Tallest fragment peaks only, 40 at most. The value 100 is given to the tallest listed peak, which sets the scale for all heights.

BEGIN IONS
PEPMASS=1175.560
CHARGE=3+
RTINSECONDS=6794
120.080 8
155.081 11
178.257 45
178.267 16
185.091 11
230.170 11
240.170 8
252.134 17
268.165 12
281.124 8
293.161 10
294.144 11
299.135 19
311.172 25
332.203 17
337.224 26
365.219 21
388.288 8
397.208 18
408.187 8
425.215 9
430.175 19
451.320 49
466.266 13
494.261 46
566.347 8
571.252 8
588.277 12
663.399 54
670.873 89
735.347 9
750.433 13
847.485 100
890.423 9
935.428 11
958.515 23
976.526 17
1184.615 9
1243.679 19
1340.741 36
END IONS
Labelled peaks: 451.320 -> y1, 566.347 -> y2, 663.399 -> y3, 332.203 -> y3++, 750.433 -> y4, 847.485 -> y5, 976.526 -> y6, 1243.679 -> y9, 1340.741 -> y10, 670.873 -> y10++, 311.172 -> b3, 425.215 -> b4, 588.277 -> b5, 735.347 -> b6, 935.428 -> b8, 958.515 -> y6-H2O, 293.161 -> b3-H2O, 294.144 -> b3-NH3, 408.187 -> b4-NH3, 571.252 -> b5-NH3, 155.081 -> PG internal, 185.091 -> PS internal, 252.134 -> PPG internal, 268.165 -> PGI internal, 281.124 -> PSN-H2O internal, 299.135 -> PSN internal, 365.219 -> PPGI internal, 397.208 -> PGIE internal, 430.175 -> PSNM internal, 494.261 -> PPGIE internal, 120.080 -> immonium F
Proposed sequence: NPVNYFAEVEQMAFDPSNMPPGIEPSPDK[TMTpro] 90%
Modifications: a TMTpro tag on K29; Formula: C151[13C]7H235N35[15N]2O50S2; Calculated mass: 3523.6600 Da; Cleavages seen: 13 of 28; Species: Mus musculus; Neutral mass: 3523.658 Da

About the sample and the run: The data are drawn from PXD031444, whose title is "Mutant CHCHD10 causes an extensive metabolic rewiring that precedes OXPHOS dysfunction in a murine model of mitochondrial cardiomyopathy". The origin of the sample is Mus musculus. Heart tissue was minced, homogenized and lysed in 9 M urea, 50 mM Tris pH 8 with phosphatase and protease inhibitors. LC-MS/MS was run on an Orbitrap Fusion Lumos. The sample: material: heart. Protein digestion was performed with trypsin. The instrument was Orbitrap Fusion Lumos, and the fragmentation method was HCD.